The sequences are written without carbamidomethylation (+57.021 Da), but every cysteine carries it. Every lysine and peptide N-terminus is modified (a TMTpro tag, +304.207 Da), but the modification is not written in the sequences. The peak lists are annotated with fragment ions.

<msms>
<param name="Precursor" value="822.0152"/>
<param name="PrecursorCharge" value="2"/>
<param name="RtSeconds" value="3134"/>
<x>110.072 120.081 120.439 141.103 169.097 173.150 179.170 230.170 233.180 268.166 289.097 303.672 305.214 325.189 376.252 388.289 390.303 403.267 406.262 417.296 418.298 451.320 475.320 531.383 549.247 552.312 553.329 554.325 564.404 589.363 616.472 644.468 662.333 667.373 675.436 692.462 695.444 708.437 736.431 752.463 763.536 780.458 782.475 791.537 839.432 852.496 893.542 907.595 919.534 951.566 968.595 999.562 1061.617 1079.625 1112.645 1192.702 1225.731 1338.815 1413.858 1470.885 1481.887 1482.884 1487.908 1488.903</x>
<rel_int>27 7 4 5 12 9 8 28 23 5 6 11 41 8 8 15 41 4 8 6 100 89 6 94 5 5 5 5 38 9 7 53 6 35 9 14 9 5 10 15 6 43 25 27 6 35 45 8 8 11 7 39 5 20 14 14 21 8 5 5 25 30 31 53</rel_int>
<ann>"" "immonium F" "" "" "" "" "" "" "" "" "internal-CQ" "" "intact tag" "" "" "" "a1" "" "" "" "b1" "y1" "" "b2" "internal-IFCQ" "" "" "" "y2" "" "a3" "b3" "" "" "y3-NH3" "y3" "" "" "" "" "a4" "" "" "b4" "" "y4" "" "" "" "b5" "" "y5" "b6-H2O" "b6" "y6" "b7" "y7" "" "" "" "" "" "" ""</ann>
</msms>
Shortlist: {"ILIFCQLK": "near certain, 99%"}
Modifications: only the fixed ones
Molecular formula: C65[13C]14H133N13[15N]4O17S
Mass error: +1.3 ppm
Intensity explained: 54%
Bond coverage: 7 of 7
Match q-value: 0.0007
Protein: TATA-binding protein-associated factor 172 (BTAF1, O14981)
Location: 1647-1654
Organism: Homo sapiens

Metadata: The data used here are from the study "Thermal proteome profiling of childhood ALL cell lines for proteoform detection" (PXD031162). The sample under study is from Homo sapiens. Conditions of this sample: material: cells; health: childhood B cell precursor acute lymphoblastic leukemia; extract: soluble protein after heat treatment; fraction: 56. Digestion enzyme: trypsin. Instrument and fragmentation method: Q Exactive HF, HCD.